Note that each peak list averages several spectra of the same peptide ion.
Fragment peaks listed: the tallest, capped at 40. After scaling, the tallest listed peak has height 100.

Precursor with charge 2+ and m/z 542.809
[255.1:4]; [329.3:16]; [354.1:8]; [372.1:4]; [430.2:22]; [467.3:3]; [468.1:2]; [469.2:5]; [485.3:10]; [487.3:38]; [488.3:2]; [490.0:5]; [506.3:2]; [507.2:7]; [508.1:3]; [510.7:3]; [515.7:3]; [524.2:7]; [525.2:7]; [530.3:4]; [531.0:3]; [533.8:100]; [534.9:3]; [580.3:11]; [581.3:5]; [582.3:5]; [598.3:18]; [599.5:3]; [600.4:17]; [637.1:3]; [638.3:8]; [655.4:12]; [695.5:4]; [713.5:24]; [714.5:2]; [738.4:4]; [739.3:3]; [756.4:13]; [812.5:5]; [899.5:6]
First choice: NASVIIGTPGR
Certainty: very strong
Not ruled out: -
Modified residues: none; Matched intensity: 85%; Bond coverage: 7 of 10; Protein match: ATP-dependent RNA helicase dbp3 (dbp3, Q10202); Residues: 285-295; Species: Schizosaccharomyces pombe
Assignments: [(533.8, "prec-H2O++"), (487.3, "y5+"), (713.5, "y7+"), (430.2, "y4+"), (598.3, "b6+"), (600.4, "y6+"), (329.3, "y3+"), (756.4, "b8+"), (655.4, "b7+"), (580.3, "b6-H2O+"), (485.3, "b5+"), (354.1, "b4-H2O+"), (638.3, "b7-NH3+"), (899.5, "y9+"), (812.5, "y8+"), (469.2, "y5-H2O+"), (582.3, "y6-H2O+"), (738.4, "b8-H2O+"), (255.1, "b3-H2O+"), (695.5, "y7-H2O+"), (372.1, "b4+"), (467.3, "b5-H2O+"), (488.3, "y5+ iso1"), (714.5, "y7+ iso1")]

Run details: Material from Schizosaccharomyces pombe was analysed. Fragmentation method: CID. Fragment tolerance: 0.5 m/z.